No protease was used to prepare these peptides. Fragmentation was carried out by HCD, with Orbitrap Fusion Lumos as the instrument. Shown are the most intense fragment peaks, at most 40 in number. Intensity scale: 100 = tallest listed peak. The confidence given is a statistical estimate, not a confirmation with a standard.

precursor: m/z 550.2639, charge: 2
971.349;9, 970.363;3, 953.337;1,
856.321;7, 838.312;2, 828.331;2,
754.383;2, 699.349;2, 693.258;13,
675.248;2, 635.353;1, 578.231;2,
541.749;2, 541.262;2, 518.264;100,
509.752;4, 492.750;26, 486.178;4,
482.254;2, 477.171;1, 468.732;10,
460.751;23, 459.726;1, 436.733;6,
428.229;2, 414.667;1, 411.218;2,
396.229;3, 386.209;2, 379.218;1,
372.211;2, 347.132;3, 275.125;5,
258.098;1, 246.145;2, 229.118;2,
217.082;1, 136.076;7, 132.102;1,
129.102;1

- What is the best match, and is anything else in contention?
  * DERLTRM[Oxidation]Y | secure, 99%

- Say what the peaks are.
  136.08 Y immonium; 217.08 a2+; 386.21 b6++; 396.23 y6-CH4SO++; 428.23 y6++; 459.73 b7++; 460.75 y7-CH4SO++; 492.75 y7++; 518.26 precursor-CH4SO++; 541.26 precursor-H2O++; 541.75 precursor-NH3++; 635.35 y5-CH4SO+; 699.35 y5+; 754.38 b6-NH3+
Probably co-isolated: HHSSEDYNL [z=2] - 132.10 y1+; 246.15 y2+; 275.13 b2+; 578.23 b5+; 693.26 b6+; 856.32 b7+; 970.36 b8+